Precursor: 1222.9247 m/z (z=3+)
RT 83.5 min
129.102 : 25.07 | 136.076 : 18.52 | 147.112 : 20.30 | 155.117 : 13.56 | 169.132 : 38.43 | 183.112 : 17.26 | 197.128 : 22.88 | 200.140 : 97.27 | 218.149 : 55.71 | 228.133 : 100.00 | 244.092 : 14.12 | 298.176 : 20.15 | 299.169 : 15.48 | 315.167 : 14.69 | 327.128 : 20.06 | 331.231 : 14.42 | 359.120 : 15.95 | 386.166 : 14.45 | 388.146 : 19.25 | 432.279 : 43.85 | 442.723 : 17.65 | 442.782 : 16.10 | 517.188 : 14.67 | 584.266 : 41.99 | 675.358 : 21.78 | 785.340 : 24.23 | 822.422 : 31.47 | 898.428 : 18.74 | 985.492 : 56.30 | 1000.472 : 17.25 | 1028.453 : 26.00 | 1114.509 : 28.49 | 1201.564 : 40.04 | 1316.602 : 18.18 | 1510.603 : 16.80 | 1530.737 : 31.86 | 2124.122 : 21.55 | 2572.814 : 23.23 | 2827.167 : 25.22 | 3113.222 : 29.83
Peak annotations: {"147.112": "y1 +K", "218.149": "y2 +A", "331.231": "y3 +I", "432.279": "y4 +T", "675.358": "y6 +NE", "822.422": "y7 +F", "985.492": "y8 +Y", "1201.564": "y10 +SE", "1530.737": "y13 +TDL", "228.133": "b2 +NI", "299.169": "b3 +A", "785.340": "b8", "898.428": "b9 +L", "129.102": "y1-H2O", "1114.509": "y20-NH3^2", "200.140": "a2", "169.132": "int PV-CO", "197.128": "int PV", "244.092": "int NE", "298.176": "int PVT", "315.167": "int TVN", "359.120": "int NDE", "386.166": "int AQGE", "388.146": "int TGND", "584.266": "int PVTGND", "136.076": "imm(Y)"}
First choice: NIAQGEGDLTVNLPVTGNDEVTDLSEYFNETIAK - probable
Chemical formula: C158H248N40O60; Theoretical neutral mass: 3665.7584 Da; Precursor error: -1.7 ppm; Explained intensity: 75%; Bond coverage: 13 of 33; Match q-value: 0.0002

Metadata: The protease used was trypsin. Analysis was carried out on Q Exactive.